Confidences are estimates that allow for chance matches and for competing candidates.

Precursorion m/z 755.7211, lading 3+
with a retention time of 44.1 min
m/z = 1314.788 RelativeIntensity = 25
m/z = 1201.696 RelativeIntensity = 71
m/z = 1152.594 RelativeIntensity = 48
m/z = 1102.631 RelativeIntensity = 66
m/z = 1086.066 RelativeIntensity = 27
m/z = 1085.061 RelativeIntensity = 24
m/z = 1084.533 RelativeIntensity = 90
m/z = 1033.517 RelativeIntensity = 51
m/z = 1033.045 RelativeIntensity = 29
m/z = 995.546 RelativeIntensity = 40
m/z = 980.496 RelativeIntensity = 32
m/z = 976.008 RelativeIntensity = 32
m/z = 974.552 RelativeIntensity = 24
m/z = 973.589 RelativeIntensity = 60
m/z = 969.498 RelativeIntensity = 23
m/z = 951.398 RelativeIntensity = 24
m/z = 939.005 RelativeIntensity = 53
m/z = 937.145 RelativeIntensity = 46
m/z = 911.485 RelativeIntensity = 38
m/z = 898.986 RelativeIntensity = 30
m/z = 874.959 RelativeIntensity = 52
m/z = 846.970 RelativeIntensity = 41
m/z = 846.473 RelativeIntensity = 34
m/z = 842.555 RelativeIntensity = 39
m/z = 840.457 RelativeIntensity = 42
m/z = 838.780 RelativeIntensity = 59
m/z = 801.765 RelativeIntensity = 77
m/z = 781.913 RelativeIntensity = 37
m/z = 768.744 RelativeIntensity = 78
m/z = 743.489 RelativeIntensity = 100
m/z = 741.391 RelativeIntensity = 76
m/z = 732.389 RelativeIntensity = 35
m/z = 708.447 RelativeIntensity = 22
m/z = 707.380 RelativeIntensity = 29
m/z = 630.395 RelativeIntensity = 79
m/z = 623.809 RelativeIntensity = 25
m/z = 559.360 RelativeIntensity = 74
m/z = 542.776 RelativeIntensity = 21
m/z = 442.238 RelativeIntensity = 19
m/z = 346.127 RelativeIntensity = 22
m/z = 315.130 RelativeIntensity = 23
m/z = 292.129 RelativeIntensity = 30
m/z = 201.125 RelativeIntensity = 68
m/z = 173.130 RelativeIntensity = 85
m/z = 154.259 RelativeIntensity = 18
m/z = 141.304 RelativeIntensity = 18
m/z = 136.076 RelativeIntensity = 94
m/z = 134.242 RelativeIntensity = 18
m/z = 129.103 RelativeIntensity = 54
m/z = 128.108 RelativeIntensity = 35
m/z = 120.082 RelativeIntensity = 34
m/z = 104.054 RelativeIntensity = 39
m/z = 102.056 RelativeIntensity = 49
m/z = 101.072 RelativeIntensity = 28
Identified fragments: 559.36 [y5], 630.40 [y6], 743.49 [y7], 842.56 [y8], 973.59 [y9], 1102.63 [y10], 1201.70 [y11], 1314.79 [y12], 846.47 [y15^2], 201.13 [b2], 129.10 [y1-18], 173.13 [a2], 346.13 [TDE internal], 102.06 [Imm-E], 104.05 [Imm-M], 846.97 [y15^2 iso1]
Suggested sequence: VTDEETM(ox)EIVEMVLAGKLNK (99%)
Modified residues: oxidation on M7; Molecular formula: C96H165N23O35S2; Calculated monoisotopic mass: 2264.1280 Da; Error: +5.9 ppm; Matched intensity: 38%; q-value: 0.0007; Source protein: Acetylglutamate kinase (argB, A0A1M6J1V5)

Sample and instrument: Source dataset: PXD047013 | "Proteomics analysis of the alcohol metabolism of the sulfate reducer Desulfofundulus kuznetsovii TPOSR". The sample derives from Desulfofundulus sp. TPOSR. Digest: trypsin. Peptides were fragmented with HCD and the spectra were recorded on Orbitrap Exploris 480.